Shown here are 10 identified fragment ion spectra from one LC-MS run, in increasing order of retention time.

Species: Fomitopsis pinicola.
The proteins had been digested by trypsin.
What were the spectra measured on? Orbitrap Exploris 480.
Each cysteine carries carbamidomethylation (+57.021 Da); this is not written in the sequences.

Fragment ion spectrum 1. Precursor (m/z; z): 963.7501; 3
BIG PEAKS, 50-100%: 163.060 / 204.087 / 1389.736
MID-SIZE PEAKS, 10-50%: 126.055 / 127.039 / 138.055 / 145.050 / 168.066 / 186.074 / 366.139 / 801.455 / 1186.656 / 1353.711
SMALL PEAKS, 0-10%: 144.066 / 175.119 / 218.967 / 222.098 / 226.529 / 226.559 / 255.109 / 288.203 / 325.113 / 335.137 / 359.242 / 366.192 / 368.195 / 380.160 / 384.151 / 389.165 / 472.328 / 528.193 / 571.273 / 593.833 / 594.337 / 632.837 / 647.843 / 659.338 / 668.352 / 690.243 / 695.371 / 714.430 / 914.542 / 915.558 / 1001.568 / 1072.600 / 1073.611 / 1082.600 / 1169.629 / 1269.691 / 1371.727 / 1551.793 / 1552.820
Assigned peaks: 175.119 y1 +R; 288.203 y2 +L; 359.242 y3 +A; 472.328 y4 +L; 714.430 y7 +GGQ; 801.455 y8 +S; 914.542 y9 +I; 1001.568 y10 +S; 1072.600 y11 +A; 255.109 b3-H2O; 368.195 b4-H2O; 138.055 ox HexNAc fragment; 144.066 ox HexNAc fragment; 168.066 ox HexNAc-2H2O; 186.074 ox HexNAc-H2O; 204.087 ox HexNAc; 366.139 ox HexHexNAc; 528.193 ox Hex2HexNAc; 593.833 Y0++; 695.371 Y1++; 1186.656 Y0; 1389.736 Y1; 594.337 Y0++ 13C; 1073.611 y11 13C
Assignment: N[Glycan:HexNAc2Hex8]ASISGGQLALR
Chance of being right: 90%
Calculated mass: 2888.2279 Da
Backbone bonds with an ion: 9 of 11
Source protein: beta-galactosidase (FOMPIDRAFT_1152995, S8EYH2)

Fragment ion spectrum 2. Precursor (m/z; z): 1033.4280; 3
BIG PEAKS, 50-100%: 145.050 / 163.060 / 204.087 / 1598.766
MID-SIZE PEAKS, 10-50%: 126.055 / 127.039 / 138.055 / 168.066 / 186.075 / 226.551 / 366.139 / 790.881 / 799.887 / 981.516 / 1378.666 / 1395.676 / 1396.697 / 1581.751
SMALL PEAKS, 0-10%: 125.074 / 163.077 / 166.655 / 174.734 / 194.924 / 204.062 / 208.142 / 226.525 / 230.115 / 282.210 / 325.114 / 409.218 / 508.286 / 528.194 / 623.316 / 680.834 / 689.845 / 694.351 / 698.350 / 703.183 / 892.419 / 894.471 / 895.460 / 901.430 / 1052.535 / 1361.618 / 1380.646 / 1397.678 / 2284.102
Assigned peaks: 409.218 y3 +SFR; 508.286 y4 +V; 623.316 y5 +D; 694.351 y6 +A; 894.471 y8 +SL; 981.516 y9 +S; 1052.535 y10 +A; 230.115 b2 +QT; 138.055 ox HexNAc fragment; 168.066 ox HexNAc-2H2O; 186.075 ox HexNAc-H2O; 204.087 ox HexNAc; 366.139 ox HexHexNAc; 528.194 ox Hex2HexNAc; 698.350 Y0++; 799.887 Y1++; 901.430 Y2++; 1395.676 Y0; 1598.766 Y1
Assignment: QTN[Glycan:HexNAc2Hex8]ASSLADVSFR
Chance of being right: 90%
Calculated mass: 3097.2603 Da
Backbone bonds with an ion: 8 of 12

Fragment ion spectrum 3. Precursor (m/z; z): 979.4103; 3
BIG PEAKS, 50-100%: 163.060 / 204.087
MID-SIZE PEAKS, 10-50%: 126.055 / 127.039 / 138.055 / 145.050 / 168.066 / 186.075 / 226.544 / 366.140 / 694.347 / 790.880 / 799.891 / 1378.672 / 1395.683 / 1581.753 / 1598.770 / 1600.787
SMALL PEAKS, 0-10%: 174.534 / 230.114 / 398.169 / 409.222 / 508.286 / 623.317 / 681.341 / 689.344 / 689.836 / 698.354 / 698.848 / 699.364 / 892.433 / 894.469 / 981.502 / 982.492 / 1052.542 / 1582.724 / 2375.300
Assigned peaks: 409.222 y3 +SFR; 508.286 y4 +V; 623.317 y5 +D; 694.347 y6 +A; 894.469 y8 +SL; 981.502 y9 +S; 1052.542 y10 +A; 230.114 b2 +QT; 398.169 b4-NH3; 138.055 ox HexNAc fragment; 168.066 ox HexNAc-2H2O; 186.075 ox HexNAc-H2O; 204.087 ox HexNAc; 366.140 ox HexHexNAc; 698.354 Y0++; 799.891 Y1++; 1395.683 Y0; 1598.770 Y1
Assignment: QTN[Glycan:HexNAc2Hex7]ASSLADVSFR
Chance of being right: 90%
Calculated mass: 2935.2075 Da
Backbone bonds with an ion: 8 of 12

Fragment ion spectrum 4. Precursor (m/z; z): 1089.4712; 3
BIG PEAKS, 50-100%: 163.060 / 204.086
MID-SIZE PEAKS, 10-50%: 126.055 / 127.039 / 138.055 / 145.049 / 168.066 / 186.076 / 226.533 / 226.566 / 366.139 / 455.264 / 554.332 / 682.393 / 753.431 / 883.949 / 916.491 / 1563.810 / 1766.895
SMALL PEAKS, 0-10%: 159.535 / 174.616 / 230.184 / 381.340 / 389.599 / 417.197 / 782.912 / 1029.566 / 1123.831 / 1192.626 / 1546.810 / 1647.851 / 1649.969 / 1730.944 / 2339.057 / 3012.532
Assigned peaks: 455.264 y5; 554.332 y6 +V; 682.393 y7 +Q; 753.431 y8 +A; 916.491 y9 +Y; 1029.566 y10 +L; 1192.626 y11 +Y; 138.055 ox HexNAc fragment; 168.066 ox HexNAc-2H2O; 186.076 ox HexNAc-H2O; 204.086 ox HexNAc; 366.139 ox HexHexNAc; 883.949 Y1++; 1563.810 Y0; 1766.895 Y1
Assignment: VN[Glycan:HexNAc2Hex8]GTYLYAQVPGGPK
Chance of being right: 90%
Calculated mass: 3265.3906 Da
Backbone bonds with an ion: 7 of 14

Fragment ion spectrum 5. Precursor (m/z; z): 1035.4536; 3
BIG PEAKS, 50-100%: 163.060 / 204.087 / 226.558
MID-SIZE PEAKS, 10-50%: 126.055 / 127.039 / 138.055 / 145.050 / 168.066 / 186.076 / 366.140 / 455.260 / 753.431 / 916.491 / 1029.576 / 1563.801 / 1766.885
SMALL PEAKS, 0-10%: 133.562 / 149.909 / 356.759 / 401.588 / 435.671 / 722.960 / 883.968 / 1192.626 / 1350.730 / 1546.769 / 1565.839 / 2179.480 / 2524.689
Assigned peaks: 455.260 y5; 753.431 y8 +AQV; 916.491 y9 +Y; 1029.576 y10 +L; 1192.626 y11 +Y; 1350.730 y13 +GT; 138.055 ox HexNAc fragment; 168.066 ox HexNAc-2H2O; 186.076 ox HexNAc-H2O; 204.087 ox HexNAc; 366.140 ox HexHexNAc; 883.968 Y1++; 1563.801 Y0; 1766.885 Y1
Assignment: VN[Glycan:HexNAc2Hex7]GTYLYAQVPGGPK
Chance of being right: 90%
Calculated mass: 3103.3378 Da
Backbone bonds with an ion: 6 of 14

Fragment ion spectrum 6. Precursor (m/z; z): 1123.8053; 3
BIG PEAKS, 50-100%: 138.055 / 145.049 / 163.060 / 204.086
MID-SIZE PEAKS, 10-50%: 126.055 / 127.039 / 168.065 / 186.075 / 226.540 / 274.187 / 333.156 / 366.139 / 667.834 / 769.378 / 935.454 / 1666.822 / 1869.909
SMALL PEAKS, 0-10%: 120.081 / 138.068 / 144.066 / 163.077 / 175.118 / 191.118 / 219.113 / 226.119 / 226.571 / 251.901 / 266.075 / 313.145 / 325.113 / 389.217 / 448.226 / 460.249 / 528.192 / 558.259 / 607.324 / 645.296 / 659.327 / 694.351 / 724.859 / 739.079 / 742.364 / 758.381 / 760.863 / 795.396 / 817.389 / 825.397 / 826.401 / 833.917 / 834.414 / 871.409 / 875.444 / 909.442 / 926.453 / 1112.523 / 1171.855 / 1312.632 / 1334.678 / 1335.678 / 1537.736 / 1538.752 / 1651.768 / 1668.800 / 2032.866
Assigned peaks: 175.118 y1 +R; 274.187 y2 +V; 389.217 y3 +D; 460.249 y4 +A; 607.324 y5 +F; 694.351 y6 +S; 795.396 y7 +T; 909.442 y8 +N; 1334.678 y12; 667.834 y12++; 724.859 y13++ +N; 219.113 b2 +FA; 333.156 b3 +N; 558.259 b5 +PQ; 645.296 b6 +S; 758.381 b7 +L; 659.327 y12-NH3++; 191.118 a2; 138.055 ox HexNAc fragment; 144.066 ox HexNAc fragment; 168.065 ox HexNAc-2H2O; 186.075 ox HexNAc-H2O; 204.086 ox HexNAc; 366.139 ox HexHexNAc; 528.192 ox Hex2HexNAc; 833.917 Y0++; 935.454 Y1++; 1666.822 Y0; 1869.909 Y1; 226.119 internal-PQ; 120.081 imm F; 834.414 Y0++ 13C; 1335.678 y12 13C
Assignment: FANPQSLN[Glycan:HexNAc2Hex8]TSFADVR
Chance of being right: 90%
Calculated mass: 3368.3924 Da
Backbone bonds with an ion: 12 of 14
Source protein: Carboxylic ester hydrolase (FOMPIDRAFT_1126992, S8FIV2)

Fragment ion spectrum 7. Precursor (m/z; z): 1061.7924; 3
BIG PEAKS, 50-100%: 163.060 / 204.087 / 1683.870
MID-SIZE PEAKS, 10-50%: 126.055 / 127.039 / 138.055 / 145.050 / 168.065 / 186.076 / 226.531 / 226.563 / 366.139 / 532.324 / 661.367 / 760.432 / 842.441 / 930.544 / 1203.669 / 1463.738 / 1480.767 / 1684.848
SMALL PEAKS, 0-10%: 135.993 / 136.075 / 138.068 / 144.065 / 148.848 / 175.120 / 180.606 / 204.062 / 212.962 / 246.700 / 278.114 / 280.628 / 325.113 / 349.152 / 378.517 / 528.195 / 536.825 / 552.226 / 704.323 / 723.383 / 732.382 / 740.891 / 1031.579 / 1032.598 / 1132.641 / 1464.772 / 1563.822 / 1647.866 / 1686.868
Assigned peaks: 175.120 y1 +R; 532.324 y4 +PFI; 661.367 y5 +E; 760.432 y6 +V; 930.544 y8 +GI; 1031.579 y9 +T; 1132.641 y10 +T; 1203.669 y11 +A; 278.114 b2 +YN; 349.152 b3 +A; 704.323 b7-NH3; 138.055 ox HexNAc fragment; 144.065 ox HexNAc fragment; 168.065 ox HexNAc-2H2O; 186.076 ox HexNAc-H2O; 204.087 ox HexNAc; 366.139 ox HexHexNAc; 528.195 ox Hex2HexNAc; 740.891 Y0++; 842.441 Y1++; 1480.767 Y0; 1683.870 Y1; 136.075 imm Y
Assignment: YN[Glycan:HexNAc2Hex8]ATTGIVEPFIR
Chance of being right: 90%
Calculated mass: 3182.3535 Da
Backbone bonds with an ion: 8 of 12

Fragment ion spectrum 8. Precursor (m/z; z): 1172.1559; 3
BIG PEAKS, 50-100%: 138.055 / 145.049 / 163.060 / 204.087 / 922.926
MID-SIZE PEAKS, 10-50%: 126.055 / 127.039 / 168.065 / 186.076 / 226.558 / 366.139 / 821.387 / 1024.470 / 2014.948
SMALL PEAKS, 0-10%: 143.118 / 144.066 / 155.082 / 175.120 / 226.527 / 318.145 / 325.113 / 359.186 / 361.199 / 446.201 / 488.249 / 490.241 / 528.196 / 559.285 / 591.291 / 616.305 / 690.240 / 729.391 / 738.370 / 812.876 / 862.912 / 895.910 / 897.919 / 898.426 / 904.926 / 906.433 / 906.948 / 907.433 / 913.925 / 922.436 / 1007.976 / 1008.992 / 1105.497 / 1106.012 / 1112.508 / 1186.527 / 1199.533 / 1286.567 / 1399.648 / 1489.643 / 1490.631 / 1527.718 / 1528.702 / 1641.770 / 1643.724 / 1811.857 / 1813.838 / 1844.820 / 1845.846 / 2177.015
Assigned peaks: 175.120 y1 +R; 361.199 y2 +W; 490.241 y3 +E; 591.291 y4 +T; 738.370 y5 +F; 1641.770 y14; 821.387 y14++; 488.249 b5; 616.305 b6 +Q; 729.391 b7 +L; 446.201 y7-H2O++; 812.876 y14-NH3++; 143.118 a2; 138.055 ox HexNAc fragment; 144.066 ox HexNAc fragment; 168.065 ox HexNAc-2H2O; 186.076 ox HexNAc-H2O; 204.087 ox HexNAc; 366.139 ox HexHexNAc; 528.196 ox Hex2HexNAc; 906.433 Y0++; 1007.976 Y1++; 1811.857 Y0; 2014.948 Y1; 155.082 internal-PG; 318.145 internal-PGY; 559.285 internal-PGYQL
Assignment: GIPGYQLSSGN[Glycan:HexNAc2Hex8]FTEWR
Chance of being right: 90%
Calculated mass: 3513.4452 Da
Backbone bonds with an ion: 9 of 15
Source protein: beta-galactosidase (FOMPIDRAFT_1152995, S8EYH2)

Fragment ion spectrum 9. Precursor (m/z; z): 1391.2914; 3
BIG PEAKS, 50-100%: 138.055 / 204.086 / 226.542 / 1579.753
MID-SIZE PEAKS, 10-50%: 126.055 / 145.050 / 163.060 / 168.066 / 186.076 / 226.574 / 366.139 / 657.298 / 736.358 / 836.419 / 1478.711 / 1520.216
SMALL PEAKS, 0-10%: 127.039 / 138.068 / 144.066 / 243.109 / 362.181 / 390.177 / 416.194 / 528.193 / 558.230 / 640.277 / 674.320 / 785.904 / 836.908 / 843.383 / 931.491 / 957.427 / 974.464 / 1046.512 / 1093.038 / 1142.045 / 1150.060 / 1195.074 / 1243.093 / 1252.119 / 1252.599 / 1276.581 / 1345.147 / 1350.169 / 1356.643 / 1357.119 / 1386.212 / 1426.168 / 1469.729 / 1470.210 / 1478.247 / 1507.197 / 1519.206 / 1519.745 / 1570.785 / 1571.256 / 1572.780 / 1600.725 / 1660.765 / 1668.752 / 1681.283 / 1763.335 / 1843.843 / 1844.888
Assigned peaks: 931.491 y8; 1046.512 y9 +D; 736.358 y13++; 1570.785 y14 +V; 785.904 y14++; 836.419 y15++ +T; 243.109 b3 +AGN; 390.177 b4 +F; 674.320 b7 +ANV; 1356.643 y12-H2O; 558.230 b6-NH3; 657.298 b7-NH3; 843.383 b8-NH3; 957.427 b9-NH3; 362.181 a4; 138.055 ox HexNAc fragment; 144.066 ox HexNAc fragment; 168.066 ox HexNAc-2H2O; 186.076 ox HexNAc-H2O; 204.086 ox HexNAc; 366.139 ox HexHexNAc; 528.193 ox Hex2HexNAc; 1579.753 Y1++; 1681.283 Y2++
Assignment: AGNFANVWNPN[Glycan:HexNAc2Hex5]VTVPGRDDIVGMMQPR
Chance of being right: 90%
Calculated mass: 4170.8508 Da
Backbone bonds with an ion: 8 of 26
Source protein: Glycoside hydrolase family 92 protein (FOMPIDRAFT_62080, S8F5G2)

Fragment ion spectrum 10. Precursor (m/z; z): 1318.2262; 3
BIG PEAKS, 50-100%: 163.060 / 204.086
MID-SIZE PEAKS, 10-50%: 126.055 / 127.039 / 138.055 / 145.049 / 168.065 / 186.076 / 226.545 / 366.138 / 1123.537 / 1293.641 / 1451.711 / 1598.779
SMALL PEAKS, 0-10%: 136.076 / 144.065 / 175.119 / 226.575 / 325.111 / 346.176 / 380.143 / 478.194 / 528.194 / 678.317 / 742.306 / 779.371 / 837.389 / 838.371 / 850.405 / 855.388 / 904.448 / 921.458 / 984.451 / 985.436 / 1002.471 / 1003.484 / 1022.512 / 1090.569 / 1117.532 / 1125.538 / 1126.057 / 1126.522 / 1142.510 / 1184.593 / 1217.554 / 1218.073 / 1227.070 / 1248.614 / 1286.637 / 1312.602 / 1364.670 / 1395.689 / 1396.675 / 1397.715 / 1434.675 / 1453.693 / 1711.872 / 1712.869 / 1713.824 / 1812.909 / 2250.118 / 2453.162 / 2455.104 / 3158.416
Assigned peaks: 175.119 y1 +R; 1090.569 y10; 1248.614 y12 +SA; 1395.689 y13 +F; 380.143 b3 +YTD; 742.306 b6 +FNT; 855.388 b7 +L; 1002.471 b8 +F; 1217.554 b11 +SAG; 837.389 b7-H2O; 838.371 b7-NH3; 984.451 b8-H2O; 985.436 b8-NH3; 1142.510 b10-H2O; 1312.602 b12-H2O; 138.055 ox HexNAc fragment; 144.065 ox HexNAc fragment; 168.065 ox HexNAc-2H2O; 186.076 ox HexNAc-H2O; 204.086 ox HexNAc; 366.138 ox HexHexNAc; 528.194 ox Hex2HexNAc; 1125.538 Y0++; 1227.070 Y1++; 2250.118 Y0; 2453.162 Y1; 478.194 internal-TDFN; 136.076 imm Y
Assignment: YTDFNTLFSAGITTAATWN[Glycan:HexNAc2Hex8]R
Chance of being right: 90%
Calculated mass: 3951.6566 Da
Backbone bonds with an ion: 7 of 19
Source protein: beta-glucosidase (FOMPIDRAFT_1131187, S8DS52)